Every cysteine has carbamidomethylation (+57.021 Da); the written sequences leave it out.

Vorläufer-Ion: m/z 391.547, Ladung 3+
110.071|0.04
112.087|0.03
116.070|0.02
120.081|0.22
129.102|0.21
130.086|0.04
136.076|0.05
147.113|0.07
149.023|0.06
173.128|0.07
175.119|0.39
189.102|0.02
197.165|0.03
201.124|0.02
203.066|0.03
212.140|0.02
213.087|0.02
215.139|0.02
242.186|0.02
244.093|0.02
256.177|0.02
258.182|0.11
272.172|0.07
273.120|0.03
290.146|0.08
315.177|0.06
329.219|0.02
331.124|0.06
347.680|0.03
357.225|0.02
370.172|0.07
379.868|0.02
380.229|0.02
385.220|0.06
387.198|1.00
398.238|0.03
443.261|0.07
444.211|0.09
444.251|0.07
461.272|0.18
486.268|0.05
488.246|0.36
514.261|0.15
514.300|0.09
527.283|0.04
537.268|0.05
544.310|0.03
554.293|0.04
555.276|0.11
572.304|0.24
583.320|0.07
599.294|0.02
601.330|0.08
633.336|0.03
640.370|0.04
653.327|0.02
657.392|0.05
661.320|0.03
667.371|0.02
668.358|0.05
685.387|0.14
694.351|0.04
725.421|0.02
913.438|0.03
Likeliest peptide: KLSDQLTPDR, 0.99
Mods: none; Formula: C49H85N15O18; Theoretical neutral mass: 1171.6197 Da; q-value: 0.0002; Peptide ends: one end was not made by the enzyme; Order not fixed by the main ion series: K1-L2, D4-Q5
Assignments: 112.087 -> immonium R-NH3 | 173.128 -> int(LS-CO) | 175.119 -> y1 | 201.124 -> int(LS) | 203.066 -> int(SD) | 213.087 -> int(PD) | 215.139 -> int(LT) | 242.186 -> b2 | 244.093 -> int(DQ) | 273.120 -> y2-NH3 | 290.146 -> y2 | 329.219 -> b3 | 331.124 -> int(SDQ) | 370.172 -> y3-NH3 | 387.198 -> y3 | 444.211 -> int(LSDQ) | 488.246 -> y4 | 514.261 -> y9-NH3(2+) | 544.310 -> a5 | 554.293 -> b5-H2O | 555.276 -> b5-NH3 | 572.304 -> b5 | 583.320 -> y5-H2O | 601.330 -> y5 | 657.392 -> a6 | 667.371 -> b6-H2O | 668.358 -> b6-NH3 | 685.387 -> b6 | 913.438 -> y8-H2O

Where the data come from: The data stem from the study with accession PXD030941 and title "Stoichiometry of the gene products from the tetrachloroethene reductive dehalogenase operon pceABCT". Peptides were generated by digestion with trypsin. Spectra were acquired on Orbitrap Exploris 480.